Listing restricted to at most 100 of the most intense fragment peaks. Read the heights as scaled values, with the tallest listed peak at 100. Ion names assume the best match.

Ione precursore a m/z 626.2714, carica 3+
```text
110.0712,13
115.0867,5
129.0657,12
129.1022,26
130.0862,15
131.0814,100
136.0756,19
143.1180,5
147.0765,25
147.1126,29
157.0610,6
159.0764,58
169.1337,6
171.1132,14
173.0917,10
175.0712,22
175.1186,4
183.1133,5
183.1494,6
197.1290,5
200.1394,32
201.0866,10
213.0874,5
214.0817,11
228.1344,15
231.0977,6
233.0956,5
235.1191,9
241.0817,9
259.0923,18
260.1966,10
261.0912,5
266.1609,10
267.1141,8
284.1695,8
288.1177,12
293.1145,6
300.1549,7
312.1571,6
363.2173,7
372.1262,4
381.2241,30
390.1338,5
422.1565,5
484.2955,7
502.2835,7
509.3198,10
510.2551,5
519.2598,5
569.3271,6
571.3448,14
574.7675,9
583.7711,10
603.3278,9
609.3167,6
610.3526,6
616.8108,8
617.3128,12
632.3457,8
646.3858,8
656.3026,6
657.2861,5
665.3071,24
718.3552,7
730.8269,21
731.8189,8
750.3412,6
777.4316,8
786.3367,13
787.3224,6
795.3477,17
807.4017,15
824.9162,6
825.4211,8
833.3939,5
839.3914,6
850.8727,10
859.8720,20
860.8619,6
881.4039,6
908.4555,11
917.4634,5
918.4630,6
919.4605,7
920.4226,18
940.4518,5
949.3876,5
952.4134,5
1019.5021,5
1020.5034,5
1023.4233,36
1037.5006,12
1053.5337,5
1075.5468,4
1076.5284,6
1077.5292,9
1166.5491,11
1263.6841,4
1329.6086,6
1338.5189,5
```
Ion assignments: {"y1": 147.11, "y2": 284.17, "y3": 381.22, "y4": 509.32, "y5": 646.39, "y7": 908.46, "y8": 1037.50, "y8++": 519.26, "y9": 1166.55, "y9++": 583.77, "y10": 1329.61, "y10++": 665.31, "y11++": 730.83, "y12++": 795.35, "y13++": 859.87, "b2": 159.08, "b3": 288.12, "y1-H2O": 129.10, "y1-NH3": 130.09, "y2-H2O": 266.16, "y8-H2O": 1019.50, "y8-H2O++": 510.26, "y9-H2O++": 574.77, "y10-H2O++": 656.30, "y12-H2O++": 786.34, "y13-H2O++": 850.87, "a2": 131.08, "int AE-CO": 173.09, "int AE": 201.09, "int EE-CO": 231.10, "int EM-CO": 233.10, "int PH": 235.12, "int EE-H2O": 241.08, "int EE": 259.09, "int EM": 261.09, "int YE": 293.11, "int EEM": 390.13, "int YEE": 422.16, "immonium H": 110.07, "immonium Y": 136.08, "y8-H2O 13C": 1020.50}
Proposed peptide: SAEEMYEEMMHKPHK [99%]
Elemental formula: C79H121N21O26S3 | Monoisotopic mass: 1875.7954 Da | Error: -1.6 ppm | Cleavages seen: 12 of 14 | Neutral mass: 1875.792 Da | Residues whose order the peaks leave open: S1-A2

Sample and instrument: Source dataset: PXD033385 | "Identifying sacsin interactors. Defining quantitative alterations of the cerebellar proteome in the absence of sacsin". Organisms in this study: Homo sapiens and Mus musculus. The sample: strain: C57BL/6; material: cerebellum; genotype: Sacs knockout; extract: whole tissue lysate (8 M urea); method: Orbitrap Exploris 480. Digestion was done with trypsin. Tandem mass spectra were obtained by HCD.